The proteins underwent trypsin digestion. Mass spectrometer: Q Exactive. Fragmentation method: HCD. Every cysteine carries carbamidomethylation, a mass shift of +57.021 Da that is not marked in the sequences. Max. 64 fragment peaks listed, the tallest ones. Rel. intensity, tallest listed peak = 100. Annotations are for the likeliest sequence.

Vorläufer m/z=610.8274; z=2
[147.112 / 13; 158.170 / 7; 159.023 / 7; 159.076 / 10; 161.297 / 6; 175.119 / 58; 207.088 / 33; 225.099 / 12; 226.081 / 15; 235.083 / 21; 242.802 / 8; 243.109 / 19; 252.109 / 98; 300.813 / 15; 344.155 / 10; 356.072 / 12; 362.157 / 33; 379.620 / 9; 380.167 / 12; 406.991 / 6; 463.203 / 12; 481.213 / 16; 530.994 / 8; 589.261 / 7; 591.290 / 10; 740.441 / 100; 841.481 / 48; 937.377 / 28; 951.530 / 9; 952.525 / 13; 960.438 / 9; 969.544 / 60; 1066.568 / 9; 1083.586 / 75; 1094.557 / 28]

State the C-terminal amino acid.
That is arginine (R).

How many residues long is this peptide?
It contains 11 residues.

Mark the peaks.
175.119 = y1 +R, 740.441 = y7, 841.481 = y8 +T, 969.544 = y9 +Q, 1083.586 = y10 +N, 252.109 = b2 +HN, 380.167 = b3 +Q, 481.213 = b4 +T, 951.530 = y9-H2O, 952.525 = y9-NH3, 1066.568 = y10-NH3, 235.083 = b2-NH3, 362.157 = b3-H2O, 463.203 = b4-H2O, 243.109 = int. NQ, 344.155 = int. NQT

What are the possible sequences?
HNQTPGQVALR
Match confidence: 99%
Other contenders: none in contention

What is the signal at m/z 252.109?
m/z 252.109 is b2: the first 2 residues (HN), charge 1+.